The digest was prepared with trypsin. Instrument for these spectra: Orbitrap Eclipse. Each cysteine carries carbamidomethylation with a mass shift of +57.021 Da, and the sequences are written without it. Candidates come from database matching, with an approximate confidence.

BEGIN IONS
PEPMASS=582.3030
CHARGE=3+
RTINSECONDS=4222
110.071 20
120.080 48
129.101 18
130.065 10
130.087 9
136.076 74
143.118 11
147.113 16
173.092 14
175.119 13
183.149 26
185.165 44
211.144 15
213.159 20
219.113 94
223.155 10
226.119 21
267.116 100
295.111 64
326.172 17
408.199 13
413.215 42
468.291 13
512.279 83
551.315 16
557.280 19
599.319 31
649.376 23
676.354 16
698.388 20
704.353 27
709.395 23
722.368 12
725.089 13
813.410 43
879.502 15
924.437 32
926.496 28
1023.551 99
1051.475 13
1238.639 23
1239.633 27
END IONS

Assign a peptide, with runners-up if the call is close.
YMLVGSAPLDVSVHEK 0.99

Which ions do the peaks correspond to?
110.071: immonium H, 129.101: y(1)-H2O, 130.087: y(1)-NH3, 136.076: immonium Y, 147.113: y(1), 183.149: int(PL-CO), 185.165: int(LV-CO), 211.144: int(PL), 213.159: int(LV), 267.116: a(2), 295.111: b(2), 326.172: int(PLD), 408.199: b(3), 413.215: y(3), 512.279: y(4), 599.319: y(5), 698.388: y(6), 704.353: b(7)-H2O, 722.368: b(7), 813.410: y(7), 926.496: y(8), 1023.551: y(9), 1238.639: y(12), 1239.633: y(12)+i

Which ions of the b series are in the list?
b2, b3 and b7.

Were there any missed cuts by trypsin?
Missed sites: 0.

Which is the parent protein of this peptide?
Long-chain fatty acid CoA ligase, putative (TGME49_243800, S8FA45), residues 477 to 492.